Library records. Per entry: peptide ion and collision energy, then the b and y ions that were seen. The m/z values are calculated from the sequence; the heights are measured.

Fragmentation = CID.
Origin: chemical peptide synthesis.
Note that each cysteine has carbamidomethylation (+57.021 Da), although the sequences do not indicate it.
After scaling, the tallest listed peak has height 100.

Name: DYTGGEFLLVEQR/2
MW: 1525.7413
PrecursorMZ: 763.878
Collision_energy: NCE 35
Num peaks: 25
279.098 3 b2
303.178 25 y2
380.145 9 b3
432.220 100 y3
437.167 2 b4
494.188 3 b5
517.287 2 y8 2+
531.289 94 y4
545.798 2 y9 2+
623.231 15 b6
624.833 54 y11 2+
644.373 84 y5
706.364 6 y12 2+
757.457 16 y6
770.299 3 b7
883.383 41 b8
904.525 54 y7
996.467 72 b9
1033.568 11 y8
1090.589 14 y9
1095.536 87 b10
1147.611 32 y10
1224.578 14 b11
1248.658 10 y11
1352.637 6 b12

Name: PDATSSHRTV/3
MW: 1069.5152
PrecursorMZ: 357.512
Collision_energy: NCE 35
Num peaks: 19
118.086 11 y1
213.087 7 b2
219.134 3 y2
256.651 12 y4 2+
284.124 2 b3
300.167 4 y5 2+
343.683 3 y6 2+
348.651 4 b7 2+
375.235 9 y3
385.172 2 b4
394.206 9 y7 2+
426.702 3 b8 2+
429.725 37 y8 2+
472.204 2 b5
477.225 100 b9 2+
487.239 79 y9 2+
512.294 8 y4
599.326 2 y5
686.358 2 y6

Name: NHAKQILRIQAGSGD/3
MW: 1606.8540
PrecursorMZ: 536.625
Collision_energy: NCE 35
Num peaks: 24
191.066 10 y2
252.109 5 b2
278.098 6 y3
323.146 2 b3
335.120 5 y4
346.696 3 b6 2+
403.238 7 b7 2+
406.157 14 y5
451.241 5 b4
458.746 3 y9 2+
481.288 13 b8 2+
515.288 16 y10 2+
579.300 1 b5
601.859 48 b10 2+
637.378 47 b11 2+
647.299 4 y7
665.889 48 b12 2+
678.883 14 y13 2+
692.384 5 b6
709.405 100 b13 2+
737.916 63 b14 2+
747.413 22 y14 2+
803.401 3 y8
916.485 1 y9

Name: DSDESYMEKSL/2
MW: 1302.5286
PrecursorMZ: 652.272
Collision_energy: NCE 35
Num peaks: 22
203.066 2 b2
219.134 8 y2
347.229 13 y3
429.207 3 y7 2+
447.136 3 b4
476.271 14 y4
493.729 8 y8 2+
534.168 8 b5
543.208 8 b9 2+
551.242 15 y9 2+
586.724 100 b10 2+
594.758 4 y10 2+
607.312 14 y5
697.231 7 b6
770.375 10 y6
828.272 9 b7
857.407 12 y7
957.314 21 b8
986.450 5 y8
1085.409 16 b9
1101.477 3 y9
1172.441 14 b10

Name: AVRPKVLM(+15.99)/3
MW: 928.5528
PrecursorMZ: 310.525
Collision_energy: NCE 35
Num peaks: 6
166.053 23 y1
171.113 15 b2
327.214 8 b3
380.231 100 y6 2+
382.761 62 b7 2+
429.765 85 y7 2+

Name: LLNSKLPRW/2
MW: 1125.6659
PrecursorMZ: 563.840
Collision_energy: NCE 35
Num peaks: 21
205.097 38 y1
227.175 14 b2
278.676 8 b5 2+
286.171 4 y4 2+
341.218 12 b3
350.219 8 y5 2+
361.198 6 y2
393.735 6 y6 2+
428.250 14 b4
450.756 100 y7 2+
458.251 78 y3
461.795 38 b8 2+
507.298 40 y8 2+
556.345 14 b5
571.335 72 y4
669.429 26 b6
699.430 28 y5
766.482 4 b7
786.462 28 y6
900.505 40 y7
922.583 50 b8

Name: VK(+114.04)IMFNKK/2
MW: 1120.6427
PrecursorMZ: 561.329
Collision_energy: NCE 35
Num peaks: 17
275.208 4 y2
342.214 15 b2
367.207 5 b5 2+
389.251 11 y3
390.725 2 y6 2+
424.228 1 b6 2+
455.298 19 b3
488.276 2 b7 2+
511.794 45 y7 2+
536.319 19 y4
586.338 9 b4
667.360 39 y5
733.407 11 b5
780.444 100 y6
847.449 6 b6
975.544 10 b7
1022.582 2 y7

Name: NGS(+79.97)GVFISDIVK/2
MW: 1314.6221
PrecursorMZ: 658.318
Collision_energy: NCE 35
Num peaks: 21
246.181 3 y2
339.070 3 b3
359.265 3 y3
396.091 1 b4
474.292 7 y4
489.287 1 y9 2+
495.160 19 b5
561.324 49 y5
572.786 4 y10 2+
601.297 8 y11 2+
642.228 7 b6
674.408 26 y6
755.312 4 b7
821.477 100 y7
842.344 2 b8
920.545 3 y8
957.371 2 b9
977.567 18 y9
1070.455 2 b10
1144.565 2 y10
1169.524 4 b11

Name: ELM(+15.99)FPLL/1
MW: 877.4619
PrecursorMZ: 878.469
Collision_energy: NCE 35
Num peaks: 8
342.239 57 y3
390.169 34 b3
489.307 64 y4
537.238 51 b4
634.291 25 b5
636.343 39 y5
747.375 100 b6
749.427 2 y6